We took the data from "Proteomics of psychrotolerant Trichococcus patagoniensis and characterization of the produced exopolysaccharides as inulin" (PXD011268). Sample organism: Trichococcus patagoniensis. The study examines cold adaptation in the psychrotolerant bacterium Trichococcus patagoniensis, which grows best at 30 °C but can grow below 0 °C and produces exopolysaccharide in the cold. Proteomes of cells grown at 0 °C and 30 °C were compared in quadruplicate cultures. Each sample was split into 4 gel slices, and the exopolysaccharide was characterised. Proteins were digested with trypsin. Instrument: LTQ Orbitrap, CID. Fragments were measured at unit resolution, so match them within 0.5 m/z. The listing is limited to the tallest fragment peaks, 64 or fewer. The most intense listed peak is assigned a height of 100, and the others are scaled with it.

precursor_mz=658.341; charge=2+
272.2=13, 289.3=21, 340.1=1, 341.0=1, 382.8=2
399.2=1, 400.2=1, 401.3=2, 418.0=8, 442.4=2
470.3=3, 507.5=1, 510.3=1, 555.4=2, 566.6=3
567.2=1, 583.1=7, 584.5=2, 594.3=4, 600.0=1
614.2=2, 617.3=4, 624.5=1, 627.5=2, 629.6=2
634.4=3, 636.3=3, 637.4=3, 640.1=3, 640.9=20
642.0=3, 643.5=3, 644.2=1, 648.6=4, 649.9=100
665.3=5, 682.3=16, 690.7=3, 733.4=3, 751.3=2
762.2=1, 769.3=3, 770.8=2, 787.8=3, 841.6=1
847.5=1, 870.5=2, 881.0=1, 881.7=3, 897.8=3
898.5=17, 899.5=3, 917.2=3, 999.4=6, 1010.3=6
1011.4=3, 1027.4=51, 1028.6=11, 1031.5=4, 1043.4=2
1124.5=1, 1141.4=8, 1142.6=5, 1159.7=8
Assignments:
y2 +NR	289.3
y3 +E	418.0
y5 +SE	634.4
y6 +V	733.4
y9 +NAL	1031.5
y10 +Q	1159.7
b4	470.3
b5 +L	583.1
b6 +V	682.3
b7 +S	769.3
b8 +E	898.5
b9 +E	1027.4
y2-NH3	272.2
b6-NH3	665.3
b9-NH3	1010.3
a9	999.4
b9-NH3 isotope	1011.4
b9 isotope	1028.6
Candidate: RQNALVSEENR (confidence 99%)
PTMs: none | Theoretical neutral mass: 1314.6640 Da | From protein: Ribonuclease Y (rny, A0A2T5ILG4) | Protein positions: 121-131 | Species: Trichococcus patagoniensis | Residues the ladder does not order: N3-A4, N10-R11